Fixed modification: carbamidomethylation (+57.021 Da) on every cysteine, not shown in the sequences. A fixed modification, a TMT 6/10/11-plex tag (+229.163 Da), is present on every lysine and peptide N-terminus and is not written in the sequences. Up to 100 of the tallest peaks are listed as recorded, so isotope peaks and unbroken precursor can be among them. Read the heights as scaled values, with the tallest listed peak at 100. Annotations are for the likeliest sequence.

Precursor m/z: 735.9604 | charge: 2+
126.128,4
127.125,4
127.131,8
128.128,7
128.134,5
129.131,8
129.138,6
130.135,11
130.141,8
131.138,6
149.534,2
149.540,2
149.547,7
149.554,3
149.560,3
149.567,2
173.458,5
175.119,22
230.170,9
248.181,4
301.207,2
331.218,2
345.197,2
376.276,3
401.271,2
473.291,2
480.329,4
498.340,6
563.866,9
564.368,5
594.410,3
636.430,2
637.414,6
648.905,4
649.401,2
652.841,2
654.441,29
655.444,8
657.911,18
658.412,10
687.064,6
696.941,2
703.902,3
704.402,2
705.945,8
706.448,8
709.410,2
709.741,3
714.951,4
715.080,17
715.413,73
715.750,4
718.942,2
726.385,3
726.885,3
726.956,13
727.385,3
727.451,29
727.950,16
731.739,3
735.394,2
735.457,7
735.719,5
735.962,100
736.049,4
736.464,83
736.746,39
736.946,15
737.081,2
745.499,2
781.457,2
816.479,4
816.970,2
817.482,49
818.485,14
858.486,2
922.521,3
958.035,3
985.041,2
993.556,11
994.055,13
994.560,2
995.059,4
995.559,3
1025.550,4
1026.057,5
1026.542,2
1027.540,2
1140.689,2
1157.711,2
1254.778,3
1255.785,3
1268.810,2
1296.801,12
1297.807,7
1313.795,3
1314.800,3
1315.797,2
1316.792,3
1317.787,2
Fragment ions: 175.12 y1, 331.22 y2, 654.44 y5, 563.87 y7 2+, 345.20 b1, 817.48 b3, 1296.80 b7, 648.91 b7 2+, 637.41 y5-NH3, 1268.81 a7, 726.96 prec-H2O 2+, 727.45 prec-NH3 2+, 735.96 prec 2+, 480.33 PILR internal, 230.17 whole tag, 126.13 tag reporter, 127.13 tag reporter, 127.13 tag reporter, 128.13 tag reporter, 128.13 tag reporter, 129.13 tag reporter, 129.14 tag reporter, 130.14 tag reporter, 130.14 tag reporter, 131.14 tag reporter, 564.37 y7 2+ M+1, 649.40 b7 2+ M+1, 655.44 y5 M+1, 727.95 prec-NH3 2+ M+1, 736.46 prec 2+ M+1, 818.49 b3 M+1, 1297.81 b7 M+1
Proposed peptide: DKDPILRR
Est. probability: 75%
Precursor neutral mass: 1469.906 Da

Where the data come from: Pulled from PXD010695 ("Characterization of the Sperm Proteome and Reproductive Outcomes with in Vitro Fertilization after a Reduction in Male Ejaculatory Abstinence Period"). The sample was prepared from Homo sapiens. Sample details: material: sperm from semen; clinical group: normal. Peptides were generated by digestion with trypsin. Note that the data were acquired on Orbitrap Fusion with HCD fragmentation.